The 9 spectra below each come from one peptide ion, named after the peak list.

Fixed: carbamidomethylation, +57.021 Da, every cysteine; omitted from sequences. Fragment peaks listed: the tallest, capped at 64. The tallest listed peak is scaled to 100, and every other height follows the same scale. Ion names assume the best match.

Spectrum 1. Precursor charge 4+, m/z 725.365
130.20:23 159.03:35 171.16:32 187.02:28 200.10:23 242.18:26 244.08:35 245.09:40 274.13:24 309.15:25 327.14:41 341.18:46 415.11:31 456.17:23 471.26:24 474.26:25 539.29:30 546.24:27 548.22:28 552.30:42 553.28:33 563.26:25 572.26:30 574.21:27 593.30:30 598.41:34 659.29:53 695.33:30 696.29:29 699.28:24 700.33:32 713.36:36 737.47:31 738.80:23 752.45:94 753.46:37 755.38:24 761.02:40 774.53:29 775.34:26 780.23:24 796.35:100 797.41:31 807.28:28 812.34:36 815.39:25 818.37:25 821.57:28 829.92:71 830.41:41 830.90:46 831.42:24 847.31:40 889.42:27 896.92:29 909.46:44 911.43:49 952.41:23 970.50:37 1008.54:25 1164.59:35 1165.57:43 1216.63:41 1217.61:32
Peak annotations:
796.35,y7
659.29,y6
909.46,y8
245.09,y4^2
761.02,y14^2
159.03,a2
1164.59,y11
598.41,y17^3
737.47,b15-H2O^2
797.41,y7 M+1
187.02,b2
1008.54,y9
474.26,b5
818.37,y15^2
471.26,y4-H2O
456.17,b5-H2O
Likeliest peptide: ADEGTPFFIGAGTNIQDGVVIHGLEQGR [90%]
Order not fixed by the main ion series: A1-D2, E3-T5, P6-A11, G12-T13, I15-D17, G18-V19, G23-L24, E25-R28

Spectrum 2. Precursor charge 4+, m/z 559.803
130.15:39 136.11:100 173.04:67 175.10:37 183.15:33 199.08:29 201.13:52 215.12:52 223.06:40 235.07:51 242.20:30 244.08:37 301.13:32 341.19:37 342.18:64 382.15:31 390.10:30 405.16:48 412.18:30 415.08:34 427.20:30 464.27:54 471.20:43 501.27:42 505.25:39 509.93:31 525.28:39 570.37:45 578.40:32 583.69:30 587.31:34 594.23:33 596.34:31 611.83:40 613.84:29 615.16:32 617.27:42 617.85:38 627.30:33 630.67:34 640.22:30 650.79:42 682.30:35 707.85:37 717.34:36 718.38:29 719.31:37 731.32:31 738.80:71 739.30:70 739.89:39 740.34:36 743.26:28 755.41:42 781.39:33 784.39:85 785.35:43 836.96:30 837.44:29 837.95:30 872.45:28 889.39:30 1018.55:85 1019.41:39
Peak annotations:
136.11,imm. Y
1018.55,y8
784.39,y6
215.12,a2
785.35,y6 M+1
755.41,y12^2
501.27,y4
1019.41,y8 M+1
578.40,y9^2
836.96,y13^2
Likeliest peptide: IEASYYQLIHPHPWQIIK [90%]
Order not fixed by the main ion series: I1-Y5, Q7-I9, P11-H12, P13-W14, Q15-K18

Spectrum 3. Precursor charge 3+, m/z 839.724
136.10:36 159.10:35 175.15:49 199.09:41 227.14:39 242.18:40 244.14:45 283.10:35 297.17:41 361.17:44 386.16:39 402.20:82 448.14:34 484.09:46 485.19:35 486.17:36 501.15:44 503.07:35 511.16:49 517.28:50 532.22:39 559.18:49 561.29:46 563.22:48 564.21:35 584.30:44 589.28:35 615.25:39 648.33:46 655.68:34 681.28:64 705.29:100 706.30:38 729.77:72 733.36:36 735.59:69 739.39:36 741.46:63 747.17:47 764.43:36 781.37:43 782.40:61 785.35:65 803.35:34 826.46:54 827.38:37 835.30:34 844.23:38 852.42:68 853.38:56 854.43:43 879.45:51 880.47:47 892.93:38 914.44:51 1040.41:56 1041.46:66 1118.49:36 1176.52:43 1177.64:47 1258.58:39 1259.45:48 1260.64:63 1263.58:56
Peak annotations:
705.29,y6
402.20,y3
729.77,y13^2
852.42,y7
1041.46,b11-H2O
1040.41,y9
517.28,y4
175.15,y1
561.29,b6
648.33,y5
1258.58,y11
706.30,y6 M+1
739.39,b15^2
448.14,b5
Likeliest peptide: STSDGIAPTDNTVFASTFGMDINR [99%]
Order not fixed by the main ion series: S1-G5, A7-N11, T12-V13, F14-A15, S16-T17, I22-N23

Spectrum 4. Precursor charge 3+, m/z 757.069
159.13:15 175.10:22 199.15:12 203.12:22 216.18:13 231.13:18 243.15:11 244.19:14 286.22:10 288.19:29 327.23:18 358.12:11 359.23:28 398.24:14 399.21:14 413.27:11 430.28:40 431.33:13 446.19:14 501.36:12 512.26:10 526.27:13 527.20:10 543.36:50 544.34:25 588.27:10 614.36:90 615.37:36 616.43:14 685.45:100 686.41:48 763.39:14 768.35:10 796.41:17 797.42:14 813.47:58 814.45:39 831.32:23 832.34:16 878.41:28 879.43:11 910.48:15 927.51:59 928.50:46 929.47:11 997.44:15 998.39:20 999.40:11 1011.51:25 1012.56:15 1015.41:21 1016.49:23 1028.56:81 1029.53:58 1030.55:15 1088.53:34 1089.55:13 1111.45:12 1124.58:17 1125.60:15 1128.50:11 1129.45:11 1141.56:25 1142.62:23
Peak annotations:
685.45,y7
614.36,y6
1028.56,y10
927.51,y9
1029.53,y10 M+1
813.47,y8
543.36,y5
686.41,y7 M+1
430.28,y4
814.45,y8 M+1
615.37,y6 M+1
288.19,y2
359.23,y3
1141.56,y11
831.32,b8
203.12,a2
175.10,y1
1015.41,b10
998.39,b10-NH3
231.13,b2
796.41,y8-NH3
1124.58,y11-NH3
159.13,imm. W
910.48,y9-NH3
997.44,b10-H2O
446.19,a4
431.33,y4 M+1
413.27,y4-NH3
999.40,b10-NH3 M+1
1128.50,b11
588.27,b5
Likeliest peptide: TEGWNGADLALLTNQAALAAIR [99%]
Order not fixed by the main ion series: T1-E2, G3-N5, G6-D8, L9-A10

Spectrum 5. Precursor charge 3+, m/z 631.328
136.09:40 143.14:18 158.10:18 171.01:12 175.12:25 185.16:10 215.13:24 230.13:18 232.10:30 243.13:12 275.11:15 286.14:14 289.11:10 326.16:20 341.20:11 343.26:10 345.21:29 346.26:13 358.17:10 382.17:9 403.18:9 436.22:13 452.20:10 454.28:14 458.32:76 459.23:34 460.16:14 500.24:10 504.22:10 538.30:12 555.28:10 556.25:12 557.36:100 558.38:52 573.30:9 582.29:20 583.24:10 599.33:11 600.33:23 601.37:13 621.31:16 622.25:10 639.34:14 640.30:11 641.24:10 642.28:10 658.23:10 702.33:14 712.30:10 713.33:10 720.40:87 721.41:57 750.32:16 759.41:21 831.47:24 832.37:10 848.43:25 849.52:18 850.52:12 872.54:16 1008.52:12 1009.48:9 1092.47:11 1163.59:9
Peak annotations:
557.36,y5
720.40,y6
458.32,y4
136.09,imm. Y
232.10,y2
345.21,y3
175.12,y1
848.43,y7
215.13,a2 or y2-NH3
600.33,b5
326.16,b3-H2O
582.29,b5-H2O
158.10,y1-NH3
639.34,b6-H2O
243.13,b2
1008.52,y8
1009.48,y8 M+1
Likeliest peptide: ELTQQGINCQYVLIGR [99%]
Order not fixed by the main ion series: E1-L2, T3-Q5, G6-N8

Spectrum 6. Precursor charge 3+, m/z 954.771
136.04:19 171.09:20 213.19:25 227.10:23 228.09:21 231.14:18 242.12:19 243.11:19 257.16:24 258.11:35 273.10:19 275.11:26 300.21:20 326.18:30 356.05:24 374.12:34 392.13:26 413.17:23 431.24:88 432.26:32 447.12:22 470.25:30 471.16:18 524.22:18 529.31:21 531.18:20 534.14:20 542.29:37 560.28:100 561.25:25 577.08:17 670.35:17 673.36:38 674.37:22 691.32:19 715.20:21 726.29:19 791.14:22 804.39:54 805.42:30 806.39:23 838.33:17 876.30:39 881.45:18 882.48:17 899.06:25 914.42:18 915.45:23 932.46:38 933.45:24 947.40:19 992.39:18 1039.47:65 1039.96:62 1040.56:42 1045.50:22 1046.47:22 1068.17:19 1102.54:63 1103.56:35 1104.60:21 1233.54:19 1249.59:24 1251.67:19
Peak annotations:
560.28,y5
431.24,y4
1102.54,y10
804.39,y7
673.36,y6
932.46,y8
542.29,y5-H2O
1103.56,y10 M+1
258.11,y2-NH3
374.12,y3
432.26,y4 M+1
326.18,b3-H2O
805.42,y7 M+1
275.11,y2
561.25,y5 M+1
933.45,y8 M+1
1249.59,y11
257.16,y2-H2O
413.17,b4-H2O or y4-H2O
915.45,y8-NH3
1045.50,y9
674.37,y6 M+1
914.42,y8-H2O
231.14,b2
Likeliest peptide: ETLSSSDEDEFTSGQFGLQMIEGVQK [90%]
Order not fixed by the main ion series: E1-T2, L3-Q15, Q25-K26

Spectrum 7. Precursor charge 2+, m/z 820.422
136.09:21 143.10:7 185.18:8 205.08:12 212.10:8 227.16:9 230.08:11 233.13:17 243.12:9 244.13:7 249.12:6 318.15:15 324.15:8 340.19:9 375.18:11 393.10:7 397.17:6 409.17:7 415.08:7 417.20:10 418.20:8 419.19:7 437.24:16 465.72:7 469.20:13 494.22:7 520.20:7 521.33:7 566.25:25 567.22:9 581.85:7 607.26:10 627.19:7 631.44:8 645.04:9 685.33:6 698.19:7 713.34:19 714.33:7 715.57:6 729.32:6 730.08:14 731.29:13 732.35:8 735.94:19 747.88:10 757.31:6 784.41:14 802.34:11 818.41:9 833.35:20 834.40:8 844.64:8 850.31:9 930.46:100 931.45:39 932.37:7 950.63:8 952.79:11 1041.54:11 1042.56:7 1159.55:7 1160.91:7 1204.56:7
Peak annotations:
930.46,y8
931.45,y8 M+1
136.09,imm. Y
833.35,y7
318.15,b3
205.08,b2
1041.54,y9-NH3
607.26,y5
417.20,y7^2
834.40,y7 M+1
1042.56,y9-NH3 M+1
1159.55,y10
465.72,y8^2
494.22,y4
Likeliest peptide: FGIYTQPPEIEFAK [99%]
Order not fixed by the main ion series: F1-G2, T5-Q6, P8-E9, E11-K14

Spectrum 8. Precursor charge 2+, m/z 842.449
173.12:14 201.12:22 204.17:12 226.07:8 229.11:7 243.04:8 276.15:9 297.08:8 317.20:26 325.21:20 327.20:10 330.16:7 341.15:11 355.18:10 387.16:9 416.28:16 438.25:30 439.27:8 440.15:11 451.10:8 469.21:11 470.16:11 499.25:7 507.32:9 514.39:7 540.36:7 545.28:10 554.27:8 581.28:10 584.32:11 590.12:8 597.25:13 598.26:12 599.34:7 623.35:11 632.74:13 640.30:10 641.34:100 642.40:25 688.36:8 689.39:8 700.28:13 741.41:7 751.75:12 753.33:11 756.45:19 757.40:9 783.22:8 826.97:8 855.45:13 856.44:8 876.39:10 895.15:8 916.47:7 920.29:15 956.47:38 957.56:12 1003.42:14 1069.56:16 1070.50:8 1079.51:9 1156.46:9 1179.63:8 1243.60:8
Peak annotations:
641.34,y7
956.47,y10
317.20,y3
642.40,y7 M+1
201.12,a2
756.45,y8
1069.56,y11
416.28,y4
855.45,y9
597.25,b6-H2O
700.28,a7 or y14^2
957.56,y10 M+1
204.17,y2
469.21,b5-H2O
623.35,y7-H2O
355.18,b4-H2O
757.40,y8 M+1
1070.50,y11 M+1
856.44,y9 M+1
229.11,b2
Likeliest peptide: EVGSNQITVDPGAVIGK [99%]
Order not fixed by the main ion series: E1-V2, G3-Q6, P11-A13, G16-K17

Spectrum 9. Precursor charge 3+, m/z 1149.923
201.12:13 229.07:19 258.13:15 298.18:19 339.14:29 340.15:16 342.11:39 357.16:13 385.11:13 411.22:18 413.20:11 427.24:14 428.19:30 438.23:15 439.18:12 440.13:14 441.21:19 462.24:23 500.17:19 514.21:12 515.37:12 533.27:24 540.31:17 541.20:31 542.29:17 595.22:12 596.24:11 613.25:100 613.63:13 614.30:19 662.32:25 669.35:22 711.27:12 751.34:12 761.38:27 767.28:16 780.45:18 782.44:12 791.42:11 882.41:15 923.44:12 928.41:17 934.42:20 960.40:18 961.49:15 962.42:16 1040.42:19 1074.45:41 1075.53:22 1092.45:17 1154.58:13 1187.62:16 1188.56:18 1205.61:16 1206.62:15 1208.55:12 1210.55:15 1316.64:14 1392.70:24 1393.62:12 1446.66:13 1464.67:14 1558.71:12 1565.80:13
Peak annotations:
613.25,b6
1074.45,y10
761.38,y7
662.32,y6
533.27,y5
1392.70,a14
462.24,y4
1075.53,y10 M+1
1040.42,b10
500.17,b5
960.40,y9
928.41,y17^2
1187.62,y11
1210.55,b12
258.13,y2-H2O
1316.64,y12
357.16,y3-H2O
595.22,b6-H2O
1558.71,y14
Likeliest peptide: VGDPMLPDTNIGPLATPSILEELNAQVEASVEK [90%]
Order not fixed by the main ion series: V1-M5, P7-N10, I11-G12, P13-T16, P17-I19, L20-E21, A25-Q26, S30-K33

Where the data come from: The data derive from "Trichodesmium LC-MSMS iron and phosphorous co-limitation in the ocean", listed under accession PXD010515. Biological source: Trichodesmium erythraeum IMS101. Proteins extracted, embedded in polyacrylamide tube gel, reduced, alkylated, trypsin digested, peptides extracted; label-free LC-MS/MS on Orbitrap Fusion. Recorded for this sample: strain: IMS101. For digestion, trypsin was used. The instrument used was Orbitrap Fusion. Fragment masses are of low resolution, good to about 0.5 m/z.